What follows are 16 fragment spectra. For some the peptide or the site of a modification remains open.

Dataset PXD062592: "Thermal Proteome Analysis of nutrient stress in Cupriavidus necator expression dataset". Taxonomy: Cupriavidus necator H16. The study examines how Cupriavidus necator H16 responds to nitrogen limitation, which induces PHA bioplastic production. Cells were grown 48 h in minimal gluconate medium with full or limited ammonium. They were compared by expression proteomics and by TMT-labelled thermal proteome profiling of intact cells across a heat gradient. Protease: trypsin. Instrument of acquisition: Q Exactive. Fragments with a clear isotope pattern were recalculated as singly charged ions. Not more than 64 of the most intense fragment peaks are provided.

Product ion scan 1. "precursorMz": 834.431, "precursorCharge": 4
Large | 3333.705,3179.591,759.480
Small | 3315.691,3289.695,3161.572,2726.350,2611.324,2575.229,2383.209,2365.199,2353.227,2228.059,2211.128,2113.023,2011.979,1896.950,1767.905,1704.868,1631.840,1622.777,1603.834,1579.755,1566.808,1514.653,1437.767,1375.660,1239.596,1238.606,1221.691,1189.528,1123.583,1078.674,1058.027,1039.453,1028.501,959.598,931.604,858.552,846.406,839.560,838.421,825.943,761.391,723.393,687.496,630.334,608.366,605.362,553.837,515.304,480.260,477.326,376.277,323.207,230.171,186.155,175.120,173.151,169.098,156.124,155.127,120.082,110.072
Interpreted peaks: 376.277: y1+ +K[TMT6plex]; 477.326: y2+ +T; 608.366: y3+ +M; 723.393: y4+ +D; 838.421: y5+ +D; 1123.583: y8+ +ATI; 1238.606: y9+ +D; 1767.905: y13+; 1896.950: y14+ +E; 2011.979: y15+ +D; 2113.023: y16+ +T; 2228.059: y17+ +D; 2575.229: y20+ +VTF; 759.480: b3+ +[TMT6plex]-K[TMT6plex]GD; 858.552: b4+ +V; 959.598: b5+ +T; 553.837: b6++ +F; 1221.691: b7+ +D; 1437.767: b9+ +TD; 1566.808: b10+ +E; 2211.128: b15+; 761.391: b16+++ +A; 2383.209: b17+ +T; 2611.324: b19+ +ID; 2726.350: b20+ +D; 2365.199: b17-H2O+; 931.604: a5+; 3333.705: parent+; 110.072: H immonium; 120.082: F immonium; 230.171: tag ion
Best hit: [TMT6plex]-K[TMT6plex]GDVTFDTDEHVRHDATIDDMTK[TMT6plex] selected as M+1 [99%]
Theoretical neutral mass: 3332.6916 Da
Protein's organism: Cupriavidus necator
Observed mass: 3333.695 Da (M+1 peak)
Residues whose order the peaks leave open: K1-D3, H11-H14

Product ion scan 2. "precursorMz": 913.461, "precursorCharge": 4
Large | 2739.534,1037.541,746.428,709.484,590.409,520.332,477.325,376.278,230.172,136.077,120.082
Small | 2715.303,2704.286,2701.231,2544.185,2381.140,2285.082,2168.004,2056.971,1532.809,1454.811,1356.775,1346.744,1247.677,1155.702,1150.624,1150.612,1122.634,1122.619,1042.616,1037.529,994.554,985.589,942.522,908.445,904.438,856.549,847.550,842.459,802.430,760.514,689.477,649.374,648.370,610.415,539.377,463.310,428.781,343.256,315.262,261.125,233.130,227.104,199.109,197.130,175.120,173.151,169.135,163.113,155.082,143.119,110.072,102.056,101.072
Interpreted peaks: 376.278: y1+ +K[TMT6plex]; 463.310: y2+ +S; 520.332: y3+ +G; 649.374: y4+ +E; 746.428: y5+ +P; 648.370: b3+ +[TMT6plex]-FRD; 1037.541: b6+ +QFN; 1150.624: b7+ +L; 1247.677: b8+ +P; 1346.744: b9+ +V; 1532.809: b11+ +AD; 2381.140: b18+; 2168.004: b16-NH3+; 1122.634: a7+; 169.135: int(PV-CO); 197.130: int(PV); 199.109: int(PE-CO); 227.104: int(PE); 233.130: int(PY-CO); 261.125: int(PY); 101.072: Q immonium; 102.056: E immonium; 120.082: F immonium; 136.077: Y immonium; 230.172: tag ion
Best hit: [TMT6plex]-FRDQFNLPVADDQLEEVPYITFPEGSK[TMT6plex] and a potassium ion in place of a proton (+37.956 Da), position not fixed by the fragments [60%]; [TMT6plex]-FRDQFNIPVADDQLEEVPYITFPEGSK[TMT6plex] plus a potassium ion in place of a proton (+37.956 Da), site not determined [30%]
Mass alone cannot separate the I and L versions.
Observed mass: 3649.815 Da

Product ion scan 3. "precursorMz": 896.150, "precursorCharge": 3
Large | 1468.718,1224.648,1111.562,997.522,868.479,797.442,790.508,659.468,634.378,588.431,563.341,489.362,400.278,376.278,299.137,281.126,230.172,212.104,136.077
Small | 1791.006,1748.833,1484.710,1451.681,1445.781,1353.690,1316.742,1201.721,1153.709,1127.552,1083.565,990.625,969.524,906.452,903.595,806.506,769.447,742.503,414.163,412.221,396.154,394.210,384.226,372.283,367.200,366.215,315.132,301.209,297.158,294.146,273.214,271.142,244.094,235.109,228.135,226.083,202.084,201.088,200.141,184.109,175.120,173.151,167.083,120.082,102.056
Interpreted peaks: 376.278: y1+ +K[TMT6plex]; 489.362: y2+ +L; 588.431: y3+ +V; 659.468: y4+ +A; 790.508: y5+ +M; 903.595: y6+ +L; 990.625: y7+ +S; 301.209: b1+ +[TMT6plex]-A; 400.278: b2+ +V; 563.341: b3+ +Y; 634.378: b4+ +A; 797.442: b5+ +Y; 868.479: b6+ +A; 997.522: b7+ +E; 1111.562: b8+ +N; 1224.648: b9+ +I; 1353.690: b10+ +E; 1468.718: b11+ +D; 1451.681: b11-NH3+; 273.214: a1+; 372.283: a2+; 769.447: a5+; 969.524: a7+; 1083.565: a8+; 200.141: int(NI-CO); 201.088: int(AE); 202.084: int(NS); 226.083: int(EN-H2O); 228.135: int(NI); 235.109: int(YA); 244.094: int(EN); 315.132: int(AEN); 102.056: E immonium; 136.077: Y immonium; 230.172: tag ion
Best hit: [TMT6plex]-AVYAYAENIEDP[Oxidation]NSLMAVLK[TMT6plex] selected as M+1 [99%]
Theoretical neutral mass: 2684.4137 Da
Protein's organism: Cupriavidus necator
Observed mass: 2685.428 Da (M+1 peak)
Residues whose order the peaks leave open: P12-N13

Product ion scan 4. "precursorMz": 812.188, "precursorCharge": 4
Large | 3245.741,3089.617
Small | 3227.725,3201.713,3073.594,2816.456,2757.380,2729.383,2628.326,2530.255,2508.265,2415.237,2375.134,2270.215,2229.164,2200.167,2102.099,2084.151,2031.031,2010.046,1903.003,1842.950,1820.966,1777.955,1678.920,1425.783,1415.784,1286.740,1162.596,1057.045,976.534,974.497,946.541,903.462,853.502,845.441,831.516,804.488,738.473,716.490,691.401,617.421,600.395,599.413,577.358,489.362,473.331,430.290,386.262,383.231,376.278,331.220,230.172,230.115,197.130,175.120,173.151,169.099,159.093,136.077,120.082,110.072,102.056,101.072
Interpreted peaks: 376.278: y1+ +K[TMT6plex]; 489.362: y2+ +I; 617.421: y3+ +Q; 716.490: y4+ +V; 831.516: y5+ +D; 946.541: y6+ +D; 2084.151: y14+; 2270.215: y16+ +GE; 2816.456: y21+; 331.220: b1+ +[TMT6plex]-T; 430.290: b2+ +V; 577.358: b3+ +F; 691.401: b4+ +N; 804.488: b5+ +I; 976.534: b7+ +GD; 1162.596: b9+ +GE; 1842.950: b12+ +WK[TMT6plex]D[Cation:Na]; 2031.031: b14+ +TS; 2229.164: b16+ +VV; 2415.237: b18+ +AD; 2530.255: b19+ +D; 2757.380: b21+ +VQ; 599.413: y3-H2O+; 600.395: y3-NH3+; 1057.045: b15-NH3++; 2729.383: a21+; 3245.741: parent+; 101.072: Q immonium; 102.056: E immonium; 120.082: F immonium; 159.093: W immonium; 230.172: tag ion
Best hit: [TMT6plex]-TVFNIGDGEWK[TMT6plex]DTSVVADDVQIK[TMT6plex] + a sodium ion in place of a proton (+21.982 Da) (site open) [90%]
Protein's organism: Cupriavidus necator
Observed mass: 3244.723 Da

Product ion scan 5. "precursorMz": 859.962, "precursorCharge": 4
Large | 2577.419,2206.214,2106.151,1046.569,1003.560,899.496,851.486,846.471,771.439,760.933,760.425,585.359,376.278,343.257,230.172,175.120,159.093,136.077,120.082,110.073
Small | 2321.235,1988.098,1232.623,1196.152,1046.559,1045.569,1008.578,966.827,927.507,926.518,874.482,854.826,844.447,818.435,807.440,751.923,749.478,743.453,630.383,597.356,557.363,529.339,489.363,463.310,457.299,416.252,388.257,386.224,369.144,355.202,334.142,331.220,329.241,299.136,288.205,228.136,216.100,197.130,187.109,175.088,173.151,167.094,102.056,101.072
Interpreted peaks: 175.120: y1+ +R; 288.205: y2+ +L; 851.486: y8+; 760.425: y14++; 874.482: y16++ +ID; 2106.151: y20+; 1196.152: y23++ +ADV; 343.257: b1+ +[TMT6plex]-L; 457.299: b2+ +N; 585.359: b3+ +Q; 771.439: b4+ +W; 899.496: b5+ +Q; 1046.559: b6+ +F; 1232.623: b8+ +AD; 751.923: y14-NH3++; 1988.098: y19-NH3+; 557.363: a3+; 228.136: int(AGV); 334.142: int(FAD); 101.072: Q immonium; 110.073: H immonium; 120.082: F immonium; 159.093: W immonium; 230.172: tag ion; 760.933: y14++ 13C
Best hit: [TMT6plex]-LNQWQFADVTGSLIDQLGVRDH[Carbamidomethyl]AAGVALR [35%]
Observed mass: 3435.819 Da

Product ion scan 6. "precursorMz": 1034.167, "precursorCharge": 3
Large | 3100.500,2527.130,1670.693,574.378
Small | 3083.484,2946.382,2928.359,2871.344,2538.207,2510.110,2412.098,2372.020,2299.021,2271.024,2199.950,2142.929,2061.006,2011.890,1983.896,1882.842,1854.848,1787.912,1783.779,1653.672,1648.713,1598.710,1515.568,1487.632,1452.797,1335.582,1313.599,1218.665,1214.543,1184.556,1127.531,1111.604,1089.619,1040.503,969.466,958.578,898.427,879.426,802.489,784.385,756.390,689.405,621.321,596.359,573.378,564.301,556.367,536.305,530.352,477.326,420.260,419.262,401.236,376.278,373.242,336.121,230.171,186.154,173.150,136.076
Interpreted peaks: -
Best hit: not identified
Observed mass: 3099.479 Da

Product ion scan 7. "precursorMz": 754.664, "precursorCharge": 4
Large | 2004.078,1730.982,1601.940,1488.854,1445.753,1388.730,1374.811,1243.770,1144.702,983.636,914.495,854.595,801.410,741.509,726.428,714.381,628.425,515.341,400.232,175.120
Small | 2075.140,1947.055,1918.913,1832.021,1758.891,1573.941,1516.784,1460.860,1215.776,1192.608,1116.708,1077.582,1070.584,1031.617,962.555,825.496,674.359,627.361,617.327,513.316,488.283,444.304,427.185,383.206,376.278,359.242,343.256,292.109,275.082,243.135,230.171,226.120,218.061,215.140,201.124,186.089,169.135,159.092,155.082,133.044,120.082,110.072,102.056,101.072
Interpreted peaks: 175.120: y1+ +R; 400.232: y3+ +PQ; 513.316: y4+ +L; 627.361: y5+ +N; 726.428: y6+ +V; 825.496: y7+ +V; 962.555: y8+ +H; 1077.582: y9+ +D; 1192.608: y10+ +D; 1388.730: y12+ +PV; 1445.753: y13+ +G; 1516.784: y14+ +A; 1758.891: y17+ +GGQ; 1918.913: y18+ +C[Carbamidomethyl]; 343.256: b1+ +[TMT6plex]-I; 444.304: b2+ +T; 515.341: b3+ +A; 628.425: b4+ +L; 741.509: b5+ +I; 854.595: b6+ +L; 983.636: b7+ +E; 383.206: y3-NH3+; 714.381: y13-H2O++; 155.082: int(GP); 186.089: int(GQ); 215.140: int(LE-CO); 218.061: int(C[Carbamidomethyl]G); 226.120: int(PQ); 243.135: int(LE); 275.082: int(C[Carbamidomethyl]GG); 427.185: int(PVDD); 101.072: Q immonium; 102.056: E immonium; 110.072: H immonium; 133.044: C(cam) immonium; 230.171: tag ion
Best hit: [TMT6plex]-ITALILEIC[Carbamidomethyl]GGQAGPVDDHVVNLPQR selected as M+1 [99%]
Theoretical neutral mass: 3013.6222 Da
Protein's organism: Cupriavidus necator
Observed mass: 3014.627 Da (M+1 peak)
Residues whose order the peaks leave open: G10-Q12, P15-V16, P24-Q25

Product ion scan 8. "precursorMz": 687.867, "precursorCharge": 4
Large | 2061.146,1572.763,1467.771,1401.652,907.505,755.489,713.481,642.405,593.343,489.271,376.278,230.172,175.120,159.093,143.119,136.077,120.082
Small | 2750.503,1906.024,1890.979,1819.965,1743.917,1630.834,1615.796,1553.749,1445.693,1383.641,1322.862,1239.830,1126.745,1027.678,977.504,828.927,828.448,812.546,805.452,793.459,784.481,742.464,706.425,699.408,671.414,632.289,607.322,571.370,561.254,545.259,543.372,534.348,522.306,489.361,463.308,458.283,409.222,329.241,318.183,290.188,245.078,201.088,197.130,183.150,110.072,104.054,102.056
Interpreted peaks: 175.120: y1+ +R; 409.222: y3+ +YA; 522.306: y4+ +L; 593.343: y5+ +A; 706.425: y6+ +L; 793.459: y7+ +S; 907.505: y8+ +N; 1819.965: y17+; 329.241: b1+ +[TMT6plex]-V; 489.271: b2+ +C[Carbamidomethyl]; 699.408: b4+ +PI; 828.448: b5+ +E; 1445.693: b11+; 1615.796: b13+ +IG; 671.414: a4+; 102.056: E immonium; 136.077: Y immonium; 230.172: tag ion
Best hit: [TMT6plex]-VC[Carbamidomethyl]PIETPEGPNIGLINSLALYAR with a sodium ion in place of a proton (+21.982 Da) (unlocalised) [90%]
Protein's organism: Cupriavidus necator
Observed mass: 2747.439 Da

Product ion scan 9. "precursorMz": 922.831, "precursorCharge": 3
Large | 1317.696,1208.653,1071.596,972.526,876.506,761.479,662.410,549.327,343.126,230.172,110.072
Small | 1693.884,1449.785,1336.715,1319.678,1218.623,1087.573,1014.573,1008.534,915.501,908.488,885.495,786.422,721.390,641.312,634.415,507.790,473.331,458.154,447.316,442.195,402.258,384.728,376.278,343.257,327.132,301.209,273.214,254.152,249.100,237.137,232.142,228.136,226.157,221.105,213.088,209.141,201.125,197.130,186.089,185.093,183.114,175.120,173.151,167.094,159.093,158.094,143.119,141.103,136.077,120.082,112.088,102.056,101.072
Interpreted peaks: 175.120: y1+ +R; 232.142: y2+ +G; 786.422: y7+; 885.495: y8+ +V; 972.526: y9+ +S; 1071.596: y10+ +V; 1208.653: y11+ +H; 1336.715: y12+ +Q; 301.209: b1+ +[TMT6plex]-A; 402.258: b2+ +T; 549.327: b3+ +F; 662.410: b4+ +I; 761.479: b5+ +V; 876.506: b6+ +D; 1218.623: b9+ +P[Oxidation]DN; 1317.696: b10+ +V; 158.094: y1-NH3+; 1319.678: y12-NH3+; 273.214: a1+; 634.415: a4+; 209.141: int(HV-CO); 228.136: int(NL); 237.137: int(HV); 343.126: int(P[Oxidation]DN); 442.195: int(P[Oxidation]DNV); 458.154: int(DP[Oxidation]DN); 101.072: Q immonium; 110.072: H immonium; 112.088: R-NH3 immonium; 120.082: F immonium; 230.172: tag ion
Best hit: [TMT6plex]-ATFIVDP[Oxidation]DNVIQHVSVNNLNVGR [70%]
Observed mass: 2765.471 Da

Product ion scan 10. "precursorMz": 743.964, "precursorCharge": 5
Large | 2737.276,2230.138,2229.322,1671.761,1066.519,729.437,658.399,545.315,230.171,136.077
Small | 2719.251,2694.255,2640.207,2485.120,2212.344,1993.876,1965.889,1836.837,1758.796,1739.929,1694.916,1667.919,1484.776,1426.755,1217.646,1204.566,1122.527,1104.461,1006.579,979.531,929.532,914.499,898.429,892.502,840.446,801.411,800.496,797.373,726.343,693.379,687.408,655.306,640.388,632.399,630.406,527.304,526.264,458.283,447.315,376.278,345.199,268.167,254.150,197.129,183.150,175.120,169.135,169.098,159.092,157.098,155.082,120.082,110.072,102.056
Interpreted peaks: 175.120: y1+ +R; 526.264: y4+ +YTS; 655.306: y5+ +E; 726.343: y6+ +A; 898.429: y8+ +TA; 1066.519: y10+ +PA; 2640.207: y22+; 2737.276: y23+ +P; 345.199: b1+ +[TMT6plex]-D; 458.283: b2+ +L; 545.315: b3+ +S; 658.399: b4+ +L; 729.437: b5+ +A; 892.502: b6+ +Y; 979.531: b7+ +S; 1993.876: b16+; 2719.251: y23-H2O+; 527.304: b3-H2O+; 640.388: b4-H2O+; 630.406: a4+; 1965.889: a16+; 155.082: int(PG); 157.098: int(GV); 169.098: int(PA); 254.150: int(PGV); 102.056: E immonium; 136.077: Y immonium; 230.171: tag ion
Best hit: [TMT6plex]-DLSLAYSPGVAYAC[Carbamidomethyl]EEIAK[TMT6plex]DPATAAEYTSR + a calcium ion in place of two protons (+37.947 Da) (site open) [90%]
Protein's organism: Cupriavidus necator
Observed mass: 3714.784 Da

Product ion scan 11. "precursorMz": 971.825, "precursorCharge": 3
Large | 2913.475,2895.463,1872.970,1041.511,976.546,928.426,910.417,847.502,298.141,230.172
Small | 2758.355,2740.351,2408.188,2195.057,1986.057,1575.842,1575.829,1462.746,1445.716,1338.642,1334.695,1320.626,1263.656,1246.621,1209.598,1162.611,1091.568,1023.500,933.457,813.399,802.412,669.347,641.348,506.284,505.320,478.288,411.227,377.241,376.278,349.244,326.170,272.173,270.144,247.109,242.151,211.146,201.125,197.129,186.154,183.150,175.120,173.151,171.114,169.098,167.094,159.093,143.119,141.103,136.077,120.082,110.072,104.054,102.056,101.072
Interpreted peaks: -
Best hit: no confident match
Observed mass: 2912.453 Da

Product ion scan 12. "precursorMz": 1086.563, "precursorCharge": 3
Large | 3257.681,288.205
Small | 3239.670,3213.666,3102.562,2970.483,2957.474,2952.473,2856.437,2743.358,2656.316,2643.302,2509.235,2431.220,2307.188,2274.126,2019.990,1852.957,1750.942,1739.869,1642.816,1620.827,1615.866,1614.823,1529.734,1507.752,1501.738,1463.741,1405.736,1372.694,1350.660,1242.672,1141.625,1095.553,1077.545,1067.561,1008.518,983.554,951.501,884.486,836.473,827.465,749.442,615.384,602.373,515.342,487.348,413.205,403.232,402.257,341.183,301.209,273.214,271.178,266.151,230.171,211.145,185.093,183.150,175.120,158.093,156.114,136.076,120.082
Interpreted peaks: 175.120: y1+ +R; 288.205: y2+ +I; 403.232: y3+ +D; 615.384: y5+ +VI; 827.465: y7+ +PD; 884.486: y8+ +G; 983.554: y9+ +V; 1141.625: y11+ +GT; 1242.672: y12+ +T; 1405.736: y13+ +Y; 1615.866: y15+ +PI; 2307.188: y22+; 2509.235: y24+ +SD; 2656.316: y25+ +F; 2743.358: y26+ +S; 2856.437: y27+ +L; 2957.474: y28+ +T; 301.209: b1+ +[TMT6plex]-A; 402.257: b2+ +T; 515.342: b3+ +L; 602.373: b4+ +S; 749.442: b5+ +F; 836.473: b6+ +S; 951.501: b7+ +D; 1008.518: b8+ +G; 1095.553: b9+ +S; 1529.734: b13+; 1642.816: b14+ +L; 1739.869: b15+ +P; 1852.957: b16+ +I; 2431.220: b22+; 2643.302: b24+ +PD; 2970.483: b27+ +VID; 158.093: y1-NH3+; 271.178: y2-NH3+; 1077.545: b9-H2O+; 2952.473: b27-H2O+; 273.214: a1+; 487.348: a3+; 1067.561: a9+; 1501.738: a13+; 1614.823: a14+; 3257.681: parent+; 183.150: int(LP-CO); 185.093: int(SP); 211.145: int(LP); 120.082: F immonium; 136.076: Y immonium; 230.171: tag ion
Best hit: [TMT6plex]-ATLSFSDGSPSVELPIYTGTVGPDVIDIR with a sodium ion in place of a proton (+21.982 Da) (unlocalised) [90%]
Protein's organism: Cupriavidus necator
Observed mass: 3256.667 Da

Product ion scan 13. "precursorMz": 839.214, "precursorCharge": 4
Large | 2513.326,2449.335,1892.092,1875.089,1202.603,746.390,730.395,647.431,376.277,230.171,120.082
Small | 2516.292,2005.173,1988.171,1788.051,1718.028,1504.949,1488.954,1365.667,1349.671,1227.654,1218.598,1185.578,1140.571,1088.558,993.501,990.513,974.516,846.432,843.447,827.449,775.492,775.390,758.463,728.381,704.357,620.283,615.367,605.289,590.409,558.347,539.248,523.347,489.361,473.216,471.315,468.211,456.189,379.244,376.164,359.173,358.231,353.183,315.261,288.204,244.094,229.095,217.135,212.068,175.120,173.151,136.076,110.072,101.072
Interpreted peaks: -
Best hit: no reliable match
Observed mass: 3352.827 Da

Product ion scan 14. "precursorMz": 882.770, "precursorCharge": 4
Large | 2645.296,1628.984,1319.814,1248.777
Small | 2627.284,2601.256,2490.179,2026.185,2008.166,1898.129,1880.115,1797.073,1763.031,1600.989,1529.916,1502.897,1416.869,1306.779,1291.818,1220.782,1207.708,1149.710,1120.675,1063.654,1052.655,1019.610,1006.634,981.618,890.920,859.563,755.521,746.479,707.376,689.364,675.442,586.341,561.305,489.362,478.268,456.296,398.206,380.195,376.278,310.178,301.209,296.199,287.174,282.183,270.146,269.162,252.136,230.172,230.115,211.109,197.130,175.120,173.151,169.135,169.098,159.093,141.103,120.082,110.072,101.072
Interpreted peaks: 376.278: y1+ +K[TMT6plex]; 489.362: y2+ +L; 675.442: y3+ +W; 746.479: y4+ +A; 859.563: y5+ +I; 1006.634: y6+ +F; 1063.654: y7+ +G; 1120.675: y8+ +G; 1207.708: y9+ +S; 1306.779: y10+ +V; 1502.897: y12+ +PV; 301.209: b1+ +[TMT6plex]-A; 755.521: b3+ +PK[TMT6plex]; 981.618: b5+ +PE; 1052.655: b6+ +A; 1149.710: b7+ +P; 1248.777: b8+ +V; 1319.814: b9+ +A; 1416.869: b10+ +P; 1529.916: b11+ +P[Oxidation]; 1628.984: b12+ +V; 1797.073: b14+ +PA; 1898.129: b15+ +T; 2026.185: b16+ +Q; 1880.115: b15-H2O+; 2008.166: b16-H2O+; 1220.782: a8+; 1291.818: a9+; 1600.989: a12+; 141.103: int(AP-CO); 169.098: int(AP); 169.135: int(PV-CO); 197.130: int(PV); 211.109: int(PP[Oxidation]); 230.115: int(TQ); 252.136: int(PAT-H2O); 270.146: int(PAT); 296.199: int(PVV); 310.178: int(PP[Oxidation]V); 398.206: int(PATQ); 478.268: int(PVAPP[Oxidation]); 101.072: Q immonium; 120.082: F immonium; 159.093: W immonium; 230.172: tag ion
Best hit: [TMT6plex]-APK[TMT6plex]PEAPVAPP[Oxidation]VPATQPVVSGGFIAWLK[TMT6plex] [80%]; [TMT6plex]-APK[TMT6plex]PEAPVAP[Oxidation]PVPATQPVVSGGFIAWLK[TMT6plex] [5%]
The doubt is over which residue is modified.
Protein's organism: Cupriavidus necator
Observed mass: 3527.051 Da

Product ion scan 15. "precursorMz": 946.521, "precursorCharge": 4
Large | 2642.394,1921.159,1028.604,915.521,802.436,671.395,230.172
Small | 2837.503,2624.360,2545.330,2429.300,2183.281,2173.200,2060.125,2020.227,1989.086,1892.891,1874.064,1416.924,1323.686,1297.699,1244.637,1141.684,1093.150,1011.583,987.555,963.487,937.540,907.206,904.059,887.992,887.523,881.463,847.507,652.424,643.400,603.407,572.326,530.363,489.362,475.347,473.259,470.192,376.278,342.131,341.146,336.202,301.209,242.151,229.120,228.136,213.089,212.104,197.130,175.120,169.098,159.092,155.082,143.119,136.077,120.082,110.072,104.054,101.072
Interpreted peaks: 376.278: y1+ +K[TMT6plex]; 489.362: y2+ +I; 603.407: y3+ +N; 1011.583: y6+ +VH[Carbamidomethyl]D; 887.992: y10++; 1874.064: y11+ +V; 937.540: y11++; 1989.086: y12+ +D; 2060.125: y13+ +A; 2173.200: y14+ +I; 2545.330: y17+ +DEQ; 2642.394: y18+ +P; 881.463: y18+++; 473.259: b3+ +[TMT6plex]-GAD; 572.326: b4+ +V; 671.395: b5+ +V; 802.436: b6+ +M; 915.521: b7+ +I; 1028.604: b8+ +L; 1141.684: b9+ +L; 2624.360: y18-H2O+; 643.400: a5+; 887.523: a7+; 213.089: int(PD); 228.136: int(NI); 229.120: int(EV); 242.151: int(QI); 342.131: int(PDE); 470.192: int(PDEQ); 101.072: Q immonium; 104.054: M immonium; 110.072: H immonium; 136.077: Y immonium; 230.172: tag ion
Best hit: [TMT6plex]-GADVVMILLPDEQIADVYK[TMT6plex]NEVH[Carbamidomethyl]DNIK[TMT6plex] [70%]
Observed mass: 3782.055 Da

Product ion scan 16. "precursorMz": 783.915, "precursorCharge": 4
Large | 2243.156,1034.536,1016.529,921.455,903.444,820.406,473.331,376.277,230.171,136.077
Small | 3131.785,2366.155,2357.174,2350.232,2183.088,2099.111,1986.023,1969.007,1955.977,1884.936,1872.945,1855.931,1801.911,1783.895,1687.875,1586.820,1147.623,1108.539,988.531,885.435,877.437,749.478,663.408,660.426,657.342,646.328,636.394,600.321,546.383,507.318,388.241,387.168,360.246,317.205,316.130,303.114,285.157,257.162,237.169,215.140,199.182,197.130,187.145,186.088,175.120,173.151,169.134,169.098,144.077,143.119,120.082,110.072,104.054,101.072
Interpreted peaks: -
Best hit: unassigned
Observed mass: 3131.631 Da